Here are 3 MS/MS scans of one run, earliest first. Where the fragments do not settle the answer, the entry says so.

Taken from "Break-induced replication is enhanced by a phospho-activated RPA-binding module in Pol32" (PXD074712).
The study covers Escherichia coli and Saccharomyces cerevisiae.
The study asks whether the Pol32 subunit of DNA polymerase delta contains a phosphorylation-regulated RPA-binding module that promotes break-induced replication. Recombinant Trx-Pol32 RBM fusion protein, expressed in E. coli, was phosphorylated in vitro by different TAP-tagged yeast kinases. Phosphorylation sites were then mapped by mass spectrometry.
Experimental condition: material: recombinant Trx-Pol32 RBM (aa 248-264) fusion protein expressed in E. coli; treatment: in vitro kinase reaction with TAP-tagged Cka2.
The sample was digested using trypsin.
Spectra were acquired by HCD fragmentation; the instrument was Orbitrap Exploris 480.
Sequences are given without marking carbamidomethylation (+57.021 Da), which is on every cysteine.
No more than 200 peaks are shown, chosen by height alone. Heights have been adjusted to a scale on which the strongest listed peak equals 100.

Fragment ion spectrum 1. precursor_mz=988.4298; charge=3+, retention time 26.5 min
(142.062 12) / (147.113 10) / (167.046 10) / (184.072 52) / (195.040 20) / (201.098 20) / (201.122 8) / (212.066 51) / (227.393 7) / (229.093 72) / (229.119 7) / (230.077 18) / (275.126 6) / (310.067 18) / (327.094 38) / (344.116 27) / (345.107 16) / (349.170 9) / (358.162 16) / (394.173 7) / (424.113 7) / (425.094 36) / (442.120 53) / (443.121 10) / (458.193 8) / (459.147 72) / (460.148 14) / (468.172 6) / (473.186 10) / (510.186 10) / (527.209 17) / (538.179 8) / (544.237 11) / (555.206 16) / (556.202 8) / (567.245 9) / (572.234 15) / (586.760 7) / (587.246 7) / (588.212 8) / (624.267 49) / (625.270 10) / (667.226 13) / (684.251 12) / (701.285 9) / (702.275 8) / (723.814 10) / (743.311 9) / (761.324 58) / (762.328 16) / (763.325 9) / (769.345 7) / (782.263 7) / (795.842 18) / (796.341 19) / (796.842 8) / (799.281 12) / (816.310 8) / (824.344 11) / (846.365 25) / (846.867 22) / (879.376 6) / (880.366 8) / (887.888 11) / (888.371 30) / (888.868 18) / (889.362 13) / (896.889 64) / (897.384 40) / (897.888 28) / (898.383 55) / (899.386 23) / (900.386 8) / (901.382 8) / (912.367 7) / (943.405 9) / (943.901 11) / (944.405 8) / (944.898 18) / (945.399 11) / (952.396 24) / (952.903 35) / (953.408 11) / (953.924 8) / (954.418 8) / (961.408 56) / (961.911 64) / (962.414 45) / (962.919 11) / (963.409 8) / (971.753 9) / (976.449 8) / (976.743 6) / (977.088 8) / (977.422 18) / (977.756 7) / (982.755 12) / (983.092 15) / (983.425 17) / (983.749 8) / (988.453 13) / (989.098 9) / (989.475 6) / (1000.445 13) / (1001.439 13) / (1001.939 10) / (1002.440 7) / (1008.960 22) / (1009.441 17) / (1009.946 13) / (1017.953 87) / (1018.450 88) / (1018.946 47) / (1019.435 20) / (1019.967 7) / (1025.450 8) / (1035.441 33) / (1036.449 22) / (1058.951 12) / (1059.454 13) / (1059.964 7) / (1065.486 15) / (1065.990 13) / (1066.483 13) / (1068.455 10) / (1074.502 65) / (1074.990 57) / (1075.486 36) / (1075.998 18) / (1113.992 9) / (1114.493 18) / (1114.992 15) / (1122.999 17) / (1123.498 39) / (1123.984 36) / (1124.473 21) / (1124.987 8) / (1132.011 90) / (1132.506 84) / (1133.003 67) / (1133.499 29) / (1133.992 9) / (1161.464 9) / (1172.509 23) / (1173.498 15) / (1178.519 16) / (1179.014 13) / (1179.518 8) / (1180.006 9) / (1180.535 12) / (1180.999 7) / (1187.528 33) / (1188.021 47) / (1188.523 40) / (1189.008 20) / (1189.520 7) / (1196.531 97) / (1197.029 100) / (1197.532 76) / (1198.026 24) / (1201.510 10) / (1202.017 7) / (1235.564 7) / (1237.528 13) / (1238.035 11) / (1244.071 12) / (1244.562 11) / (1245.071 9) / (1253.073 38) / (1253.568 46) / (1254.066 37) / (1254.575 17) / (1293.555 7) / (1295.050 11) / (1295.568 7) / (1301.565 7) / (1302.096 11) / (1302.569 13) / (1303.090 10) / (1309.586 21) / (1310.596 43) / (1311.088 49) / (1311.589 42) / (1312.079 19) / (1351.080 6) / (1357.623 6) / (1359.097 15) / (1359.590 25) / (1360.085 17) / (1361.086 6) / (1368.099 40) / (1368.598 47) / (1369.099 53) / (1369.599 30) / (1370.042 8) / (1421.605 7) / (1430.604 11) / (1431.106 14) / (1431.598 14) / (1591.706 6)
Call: no peptide assigned

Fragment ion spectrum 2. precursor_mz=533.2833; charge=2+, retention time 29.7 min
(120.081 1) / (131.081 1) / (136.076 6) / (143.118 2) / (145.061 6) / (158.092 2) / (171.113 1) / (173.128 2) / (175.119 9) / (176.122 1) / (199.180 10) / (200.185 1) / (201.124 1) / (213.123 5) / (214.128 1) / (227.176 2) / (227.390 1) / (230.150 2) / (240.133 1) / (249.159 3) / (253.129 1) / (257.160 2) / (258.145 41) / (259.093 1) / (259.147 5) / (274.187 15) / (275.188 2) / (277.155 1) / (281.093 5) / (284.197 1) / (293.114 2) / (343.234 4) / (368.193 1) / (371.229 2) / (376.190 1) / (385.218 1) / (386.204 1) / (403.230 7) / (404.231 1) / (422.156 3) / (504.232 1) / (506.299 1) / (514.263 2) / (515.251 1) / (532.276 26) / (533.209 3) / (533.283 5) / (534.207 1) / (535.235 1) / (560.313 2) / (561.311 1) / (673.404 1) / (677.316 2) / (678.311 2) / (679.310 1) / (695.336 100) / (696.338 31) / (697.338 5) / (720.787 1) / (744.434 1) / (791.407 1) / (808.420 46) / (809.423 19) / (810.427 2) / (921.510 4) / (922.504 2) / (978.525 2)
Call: SGLIYEEVR
Match probability: 99%
Mods: none
Chemical formula: C47H76N12O16
Precursor mass error: +1.7 ppm
Bond coverage: 7 of 8
Taxon: Saccharomyces cerevisiae
Explained peaks:
y5 695.336
y6 808.420
b3 258.145
y5 isotope 696.338
y6 isotope 809.423
y2 274.187
internal-LI-CO 199.180
y1 175.119
y3 403.230
Y immonium 136.076
b2 145.061
prec^2+ 533.283
b3 isotope 259.147
y5 2nd isotope 697.338
a4 343.234
y7 921.510
internal-IY-CO 249.159
internal-YEE 422.156
b4 371.229
a3 230.150
y2-NH3 257.160
y5-NH3 678.311
internal-LI 227.176
internal-GL-CO 143.118
y6 2nd isotope 810.427
internal-YE 293.114
y8 978.525
y4-H2O 514.263
y1-NH3 158.092
y2 isotope 275.188
b3-H2O 240.133
y3 isotope 404.231
internal-IY 277.155
y3-NH3 386.204
internal-LI-CO isotope 200.185
y4-NH3 515.251
internal-EE 259.093
internal-GL 171.113
y1 isotope 176.122
y5-NH3 isotope 679.310
y3-H2O 385.218
internal-GLI 284.197

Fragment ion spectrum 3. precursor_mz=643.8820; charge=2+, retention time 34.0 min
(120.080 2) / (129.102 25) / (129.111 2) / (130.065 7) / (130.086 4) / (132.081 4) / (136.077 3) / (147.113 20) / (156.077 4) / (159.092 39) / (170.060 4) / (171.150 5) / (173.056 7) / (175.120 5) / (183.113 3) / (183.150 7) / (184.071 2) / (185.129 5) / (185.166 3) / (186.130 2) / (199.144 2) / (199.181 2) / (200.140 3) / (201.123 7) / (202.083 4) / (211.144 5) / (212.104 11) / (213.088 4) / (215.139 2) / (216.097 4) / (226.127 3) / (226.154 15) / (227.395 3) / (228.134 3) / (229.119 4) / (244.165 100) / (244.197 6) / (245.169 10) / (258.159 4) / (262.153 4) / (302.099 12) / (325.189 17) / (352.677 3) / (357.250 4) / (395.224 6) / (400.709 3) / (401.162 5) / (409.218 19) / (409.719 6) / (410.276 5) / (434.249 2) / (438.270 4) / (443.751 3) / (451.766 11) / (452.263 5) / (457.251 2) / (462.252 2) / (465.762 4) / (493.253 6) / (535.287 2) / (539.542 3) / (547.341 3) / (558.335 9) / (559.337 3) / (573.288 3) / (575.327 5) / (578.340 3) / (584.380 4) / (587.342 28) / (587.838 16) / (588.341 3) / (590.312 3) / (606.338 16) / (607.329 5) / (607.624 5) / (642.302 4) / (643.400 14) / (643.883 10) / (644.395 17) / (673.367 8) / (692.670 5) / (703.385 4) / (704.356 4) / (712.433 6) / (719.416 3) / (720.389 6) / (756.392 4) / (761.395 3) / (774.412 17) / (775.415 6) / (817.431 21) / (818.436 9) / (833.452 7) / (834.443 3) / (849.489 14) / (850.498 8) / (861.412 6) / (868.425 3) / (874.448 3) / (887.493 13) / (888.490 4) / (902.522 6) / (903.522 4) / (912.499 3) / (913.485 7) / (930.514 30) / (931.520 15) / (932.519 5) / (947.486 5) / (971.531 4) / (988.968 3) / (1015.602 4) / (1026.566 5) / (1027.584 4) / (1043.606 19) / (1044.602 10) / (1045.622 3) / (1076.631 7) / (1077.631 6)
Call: LPNIHQNLLPK
Match probability: 99%
Mods: none
Chemical formula: C59H99N17O15
Precursor mass error: -0.9 ppm
Bond coverage: 10 of 10
Explained peaks:
y2 244.165
b8 930.514
y10^2+ 587.342
y1-H2O 129.102
b7 817.431
y1 147.113
b9 1043.606
b7^2+ 409.218
b3 325.189
y2-H2O 226.154
b8 isotope 931.520
y7 849.489
internal-PN 212.104
y2 isotope 245.169
prec^2+ 643.883
b9 isotope 1044.602
b7 isotope 818.436
y7 isotope 850.498
b8-NH3 913.485
y9 1076.631
a2 183.150
internal-NIHQ 493.253
b7^2+ isotope 409.719
y9 isotope 1077.631
y6 712.433
a8 902.522
b5 575.327
b9-NH3 1026.566
b2 211.144
a4 410.276
b8 2nd isotope 932.519
a8 isotope 903.522
a9 1015.602
y3 357.250
y5 584.380
b4 438.270
b6 703.385
b8^2+ 465.762
y1-NH3 130.086
b8-H2O 912.499
internal-NI-CO 200.140
b7-NH3^2+ 400.709
internal-NI 228.134
b8-NH3^2+ 457.251